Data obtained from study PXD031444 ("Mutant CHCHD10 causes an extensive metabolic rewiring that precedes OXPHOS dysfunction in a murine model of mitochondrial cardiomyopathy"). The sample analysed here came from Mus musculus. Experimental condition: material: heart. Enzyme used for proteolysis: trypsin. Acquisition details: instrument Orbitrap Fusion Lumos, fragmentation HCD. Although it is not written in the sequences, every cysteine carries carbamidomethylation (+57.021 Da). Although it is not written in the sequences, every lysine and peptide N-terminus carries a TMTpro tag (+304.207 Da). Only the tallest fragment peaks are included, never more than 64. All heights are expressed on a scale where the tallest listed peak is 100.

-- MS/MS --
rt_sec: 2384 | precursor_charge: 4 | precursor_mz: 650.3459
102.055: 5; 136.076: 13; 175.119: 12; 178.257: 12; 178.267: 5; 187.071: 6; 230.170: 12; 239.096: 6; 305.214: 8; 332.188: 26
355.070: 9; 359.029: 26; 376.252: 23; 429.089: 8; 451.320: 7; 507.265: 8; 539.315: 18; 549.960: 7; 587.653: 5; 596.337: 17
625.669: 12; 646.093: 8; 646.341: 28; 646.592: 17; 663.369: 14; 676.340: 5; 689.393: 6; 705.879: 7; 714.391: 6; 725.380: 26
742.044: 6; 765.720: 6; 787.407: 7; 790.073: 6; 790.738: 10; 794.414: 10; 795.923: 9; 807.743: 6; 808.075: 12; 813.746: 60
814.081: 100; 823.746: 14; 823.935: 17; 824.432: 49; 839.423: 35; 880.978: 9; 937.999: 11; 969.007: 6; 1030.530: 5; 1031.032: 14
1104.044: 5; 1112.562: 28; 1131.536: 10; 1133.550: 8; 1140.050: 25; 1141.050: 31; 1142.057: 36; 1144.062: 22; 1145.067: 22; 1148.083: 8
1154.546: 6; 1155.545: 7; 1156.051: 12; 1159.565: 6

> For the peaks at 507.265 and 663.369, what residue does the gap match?
The difference is 156.104, which corresponds to arginine (R), residue mass 156.101.

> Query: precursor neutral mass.
That works out to 2597.354 Da: (m/z − 1.00728) × 4.

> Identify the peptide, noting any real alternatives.
AYGENIGYSEKDRFQGR
Match confidence: 0.99

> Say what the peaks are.
y1 = 175.119; y4 = 507.265; y5 = 663.369; y5++ = 332.188; y11++ = 823.935; y15++ = 1030.530; b1 = 376.252; b2 = 539.315; b3 = 596.337; b4 = 725.380; b5 = 839.423; y5-NH3 = 646.341; precursor-NH3++++ = 646.093; imm. E = 102.055; imm. Y = 136.076; intact tag = 305.214

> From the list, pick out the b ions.
b1, b2, b3, b4 and b5.

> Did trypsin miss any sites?
2 left uncut: after K11 and R13.